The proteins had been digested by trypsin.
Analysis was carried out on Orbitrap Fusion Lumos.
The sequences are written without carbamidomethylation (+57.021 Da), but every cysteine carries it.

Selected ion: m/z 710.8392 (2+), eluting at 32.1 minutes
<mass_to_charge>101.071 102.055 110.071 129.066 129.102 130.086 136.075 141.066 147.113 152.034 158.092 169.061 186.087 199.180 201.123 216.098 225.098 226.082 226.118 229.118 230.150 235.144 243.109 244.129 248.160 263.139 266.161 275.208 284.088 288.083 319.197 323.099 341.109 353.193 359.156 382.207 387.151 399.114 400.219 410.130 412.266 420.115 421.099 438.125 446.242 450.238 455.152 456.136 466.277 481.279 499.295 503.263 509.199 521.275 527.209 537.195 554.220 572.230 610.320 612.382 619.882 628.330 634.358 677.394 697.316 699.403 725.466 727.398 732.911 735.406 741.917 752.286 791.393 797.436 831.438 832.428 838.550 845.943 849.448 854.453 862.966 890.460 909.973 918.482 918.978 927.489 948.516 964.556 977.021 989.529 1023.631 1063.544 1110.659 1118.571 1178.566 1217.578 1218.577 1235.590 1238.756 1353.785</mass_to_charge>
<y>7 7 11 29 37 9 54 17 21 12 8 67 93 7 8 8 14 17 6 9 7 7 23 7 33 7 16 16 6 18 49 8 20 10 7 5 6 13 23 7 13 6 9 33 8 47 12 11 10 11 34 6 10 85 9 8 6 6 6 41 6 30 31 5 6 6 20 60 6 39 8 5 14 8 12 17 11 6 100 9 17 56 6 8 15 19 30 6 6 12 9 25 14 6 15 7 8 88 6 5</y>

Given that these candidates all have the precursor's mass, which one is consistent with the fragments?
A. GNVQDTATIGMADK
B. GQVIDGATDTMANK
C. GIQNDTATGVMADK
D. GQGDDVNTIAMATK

The answer is D. Count of matched b and y ions: 1 for A, 3 for B, 1 for C and 15 for D.

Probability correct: 0.99
Peak identities:
imm. Q: 101.071
y1-H2O: 129.102
y1-NH3: 130.086
y1: 147.113
a2: 158.092
b2-NH3: 169.061
b2: 186.087
int. NT: 216.098
b3-H2O: 225.098
b3-NH3: 226.082
y2-H2O: 230.150
b3: 243.109
y2: 248.160
int. GDD: 288.083
y3: 319.197
b4-NH3: 341.109
int. GDDV: 387.151
int. NTIA: 400.219
y4: 450.238
b5-H2O: 455.152
b5-NH3: 456.136
y5-H2O: 503.263
y5: 521.275
b6-H2O: 554.220
b6: 572.230
y6: 634.358
y7: 735.406
y8-H2O: 831.438
y8-NH3: 832.428
y8: 849.448
y9: 948.516
y10: 1063.544
y11: 1178.566
y12-H2O: 1217.578
y12-H2O isotope: 1218.577
y12: 1235.590